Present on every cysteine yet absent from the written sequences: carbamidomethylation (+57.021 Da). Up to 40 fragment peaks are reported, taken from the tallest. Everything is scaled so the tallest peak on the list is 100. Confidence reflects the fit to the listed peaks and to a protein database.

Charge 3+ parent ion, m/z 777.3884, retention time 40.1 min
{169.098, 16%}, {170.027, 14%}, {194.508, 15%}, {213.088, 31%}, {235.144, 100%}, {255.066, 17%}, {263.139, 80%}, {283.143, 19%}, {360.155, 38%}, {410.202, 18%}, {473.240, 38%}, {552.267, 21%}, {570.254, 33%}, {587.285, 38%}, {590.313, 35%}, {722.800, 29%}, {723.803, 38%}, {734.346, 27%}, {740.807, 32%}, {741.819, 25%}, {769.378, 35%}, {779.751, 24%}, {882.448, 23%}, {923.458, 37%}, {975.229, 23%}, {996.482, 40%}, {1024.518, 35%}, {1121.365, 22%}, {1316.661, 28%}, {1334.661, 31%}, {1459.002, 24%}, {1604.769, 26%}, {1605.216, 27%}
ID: VYFPDFLNPAAATFWSNEIK (confidence 0.90)
Modified residues: none
Elemental formula: C113H156N24O30
Calculated mass: 2329.1419 Da
Share of listed intensity explained: 56%
Cleavages seen: 7 of 19
Measured neutral mass: 2329.143 Da
Peak identities: {"y5": 590.313, "y7": 923.458, "y8": 1024.518, "y12": 1334.661, "b2": 263.139, "b3": 410.202, "b7": 882.448, "b8": 996.482, "y12-H2O": 1316.661, "a2": 235.144, "int(PA)": 169.098, "int(PD)": 213.088, "int(FPD)": 360.155, "int(PDFL)": 473.240, "int(PDFLN)": 587.285}

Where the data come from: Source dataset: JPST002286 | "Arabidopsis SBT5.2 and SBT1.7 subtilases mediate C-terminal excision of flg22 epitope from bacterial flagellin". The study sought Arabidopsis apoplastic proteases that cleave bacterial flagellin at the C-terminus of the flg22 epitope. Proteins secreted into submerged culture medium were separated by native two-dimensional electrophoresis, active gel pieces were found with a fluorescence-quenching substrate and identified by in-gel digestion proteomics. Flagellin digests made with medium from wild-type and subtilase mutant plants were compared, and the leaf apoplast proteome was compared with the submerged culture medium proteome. Apoplastic fluid or o-chlorophenol-extracted culture medium proteins (or gel pieces) reduced with TCEP, alkylated, Lys-C/trypsin digested, C18 desalted; flagellin digests extracted without trypsin. Nano-LC C18, Q Exactive DDA, HCD top10. enzyme=trypsin. Tandem mass spectra were obtained on Q Exactive by means of HCD fragmentation.